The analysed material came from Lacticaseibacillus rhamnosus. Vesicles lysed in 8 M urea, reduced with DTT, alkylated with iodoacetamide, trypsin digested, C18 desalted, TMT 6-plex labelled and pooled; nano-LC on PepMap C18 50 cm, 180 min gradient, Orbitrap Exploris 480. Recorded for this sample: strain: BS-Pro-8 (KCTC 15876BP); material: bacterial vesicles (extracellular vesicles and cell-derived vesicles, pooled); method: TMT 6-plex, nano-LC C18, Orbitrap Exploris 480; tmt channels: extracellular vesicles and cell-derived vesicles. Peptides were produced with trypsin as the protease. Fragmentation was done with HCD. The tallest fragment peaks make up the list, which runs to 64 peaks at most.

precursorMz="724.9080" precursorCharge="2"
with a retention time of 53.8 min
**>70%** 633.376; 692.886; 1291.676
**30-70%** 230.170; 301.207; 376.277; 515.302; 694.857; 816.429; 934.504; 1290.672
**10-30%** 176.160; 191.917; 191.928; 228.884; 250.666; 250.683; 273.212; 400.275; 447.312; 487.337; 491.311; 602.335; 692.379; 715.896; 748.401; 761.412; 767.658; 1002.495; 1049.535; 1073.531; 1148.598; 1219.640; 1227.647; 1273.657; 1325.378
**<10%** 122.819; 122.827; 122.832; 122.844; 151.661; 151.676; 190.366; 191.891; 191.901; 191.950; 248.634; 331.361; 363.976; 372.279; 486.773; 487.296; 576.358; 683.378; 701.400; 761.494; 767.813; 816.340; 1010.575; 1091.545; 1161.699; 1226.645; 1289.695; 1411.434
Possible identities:
1. (tmt)-AVDSVDGEAK(tmt) (99%)
Modified residues: a TMT 6/10/11-plex tag on the N-terminus and a TMT 6/10/11-plex tag on K10 | Calculated monoisotopic mass: 1447.7924 Da | Share of listed intensity explained: 47% | Cleavages seen: 9 of 9 | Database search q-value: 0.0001 | Precursor neutral mass: 1447.801 Da
Assigned peaks: [(230.170, "cleaved tag"), (273.212, "a1"), (301.207, "b1"), (372.279, "a2"), (376.277, "y1"), (400.275, "b2"), (447.312, "y2"), (515.302, "b3"), (576.358, "y3"), (602.335, "b4"), (633.376, "y4"), (701.400, "b5"), (715.896, "p-H2O(2+)"), (748.401, "y5"), (816.429, "b6"), (934.504, "y7"), (1002.495, "b8"), (1049.535, "y8"), (1073.531, "b9"), (1148.598, "y9")]